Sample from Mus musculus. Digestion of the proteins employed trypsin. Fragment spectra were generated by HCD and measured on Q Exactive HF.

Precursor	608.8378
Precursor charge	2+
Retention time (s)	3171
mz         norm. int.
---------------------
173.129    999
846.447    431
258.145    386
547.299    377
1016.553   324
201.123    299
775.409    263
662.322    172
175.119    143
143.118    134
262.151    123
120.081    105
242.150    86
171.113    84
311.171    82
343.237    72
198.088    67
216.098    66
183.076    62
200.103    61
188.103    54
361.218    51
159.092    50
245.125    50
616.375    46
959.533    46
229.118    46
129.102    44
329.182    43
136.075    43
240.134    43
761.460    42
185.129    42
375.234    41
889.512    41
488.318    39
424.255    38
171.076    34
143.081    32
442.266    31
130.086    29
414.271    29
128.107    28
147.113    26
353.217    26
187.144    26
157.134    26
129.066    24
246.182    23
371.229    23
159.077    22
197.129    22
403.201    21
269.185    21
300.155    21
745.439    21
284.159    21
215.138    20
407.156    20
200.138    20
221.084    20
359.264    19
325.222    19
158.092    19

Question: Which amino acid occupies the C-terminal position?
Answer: Residue: arginine (R).

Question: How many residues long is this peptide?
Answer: Its length is 10 residues.

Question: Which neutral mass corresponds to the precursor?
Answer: 1215.661 Da. Working: subtract the proton mass 1.00728 from the m/z, then multiply by 2.

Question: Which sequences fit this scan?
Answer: KELFQEAPVR
Probability: 98%

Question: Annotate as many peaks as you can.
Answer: 120.081 imm. F | 158.092 y1-17 | 175.119 y1 | 240.134 b2-18 | 258.145 b2 | 343.237 a3 | 353.217 b3-18 | 371.229 b3 | 959.533 y8